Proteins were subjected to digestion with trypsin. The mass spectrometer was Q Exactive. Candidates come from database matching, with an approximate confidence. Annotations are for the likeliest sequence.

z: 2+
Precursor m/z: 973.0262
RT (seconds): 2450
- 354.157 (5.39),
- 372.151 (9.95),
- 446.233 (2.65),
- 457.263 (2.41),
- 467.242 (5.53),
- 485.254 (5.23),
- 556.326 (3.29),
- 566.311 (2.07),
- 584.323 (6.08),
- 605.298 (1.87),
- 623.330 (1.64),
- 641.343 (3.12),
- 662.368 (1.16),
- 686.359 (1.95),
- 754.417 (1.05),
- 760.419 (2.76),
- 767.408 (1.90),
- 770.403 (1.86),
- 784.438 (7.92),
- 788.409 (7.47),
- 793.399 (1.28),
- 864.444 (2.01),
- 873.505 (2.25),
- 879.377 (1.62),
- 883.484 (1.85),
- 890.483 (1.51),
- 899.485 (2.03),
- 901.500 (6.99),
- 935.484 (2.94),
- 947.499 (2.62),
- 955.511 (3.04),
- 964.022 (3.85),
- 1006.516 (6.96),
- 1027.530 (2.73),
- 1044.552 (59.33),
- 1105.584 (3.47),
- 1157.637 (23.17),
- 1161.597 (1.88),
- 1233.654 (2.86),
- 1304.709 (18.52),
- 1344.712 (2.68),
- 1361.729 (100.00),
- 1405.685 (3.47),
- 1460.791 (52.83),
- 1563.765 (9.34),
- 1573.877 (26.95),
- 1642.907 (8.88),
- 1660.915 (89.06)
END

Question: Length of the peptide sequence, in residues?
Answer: It contains 17 residues.

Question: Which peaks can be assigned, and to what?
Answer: 354.157 = b3-H2O | 446.233 = y4 | 467.242 = b4-H2O | 485.254 = b4 | 556.326 = a5 | 566.311 = b5-H2O | 584.323 = b5 | 623.330 = b6-H2O | 641.343 = b6 | 686.359 = internal PYPQLS | 760.419 = a7 | 767.408 = y7-NH3 | 770.403 = b7-H2O | 784.438 = y7 | 788.409 = b7 | 873.505 = a8 | 883.484 = b8-H2O | 890.483 = y16-H2O 2+ | 899.485 = y16 2+ | 901.500 = b8 | 947.499 = y8 | 964.022 = prec-H2O 2+ | 1027.530 = y9-NH3 | 1044.552 = y9 | 1157.637 = y10 | 1161.597 = b10 | 1304.709 = y11 | 1344.712 = y12-NH3 | 1361.729 = y12 | 1460.791 = y13 | 1573.877 = y14 | 1642.907 = y15-H2O | 1660.915 = y15

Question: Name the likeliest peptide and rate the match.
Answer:
1) FHSLVGFLPYPQLSPSR 99%

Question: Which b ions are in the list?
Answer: b4, b5, b6, b7, b8 and b10.

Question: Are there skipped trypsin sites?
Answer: No.

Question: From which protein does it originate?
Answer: (thale cress) hypothetical protein (AT9943_LOCUS11870, A0A7G2ES73), residues 123 to 139; number of other genes with the same peptide: 1.